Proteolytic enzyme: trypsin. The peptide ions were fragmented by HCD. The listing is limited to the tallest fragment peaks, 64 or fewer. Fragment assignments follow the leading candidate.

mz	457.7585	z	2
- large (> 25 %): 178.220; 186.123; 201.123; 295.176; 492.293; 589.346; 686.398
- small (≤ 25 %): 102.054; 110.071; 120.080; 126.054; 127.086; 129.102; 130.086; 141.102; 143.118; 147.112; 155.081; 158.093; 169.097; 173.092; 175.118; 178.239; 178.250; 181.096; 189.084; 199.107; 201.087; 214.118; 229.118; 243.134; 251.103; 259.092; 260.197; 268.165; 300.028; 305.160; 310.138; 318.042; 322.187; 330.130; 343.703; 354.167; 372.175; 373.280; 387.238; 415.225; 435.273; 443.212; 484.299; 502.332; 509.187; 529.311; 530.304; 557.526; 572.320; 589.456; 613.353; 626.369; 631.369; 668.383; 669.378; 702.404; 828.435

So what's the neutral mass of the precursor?
A neutral mass of 913.502 Da follows from (m/z − 1.00728) × 2.

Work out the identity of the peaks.
* 102.054 = immonium E
* 120.080 = immonium F
* 127.086 = internal-PG-CO
* 155.081 = internal-PG
* 158.093 = y(1)-NH3
* 175.118 = y(1)
* 201.123 = a(2)
* 229.118 = b(2)
* 268.165 = internal-PGL
* 295.176 = y(5) 2+
* 305.160 = y(2)-NH3
* 322.187 = y(2)
* 343.703 = y(6) 2+
* 435.273 = y(3)
* 492.293 = y(4)
* 572.320 = y(5)-NH3
* 589.346 = y(5)
* 669.378 = y(6)-NH3
* 686.398 = y(6)

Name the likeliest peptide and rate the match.
VEPPGLFR
Certainty: 99%
Also possible: none

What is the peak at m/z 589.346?
m/z 589.346 is identified as y(5), representing the last 5 residues (PGLFR), charge 1+.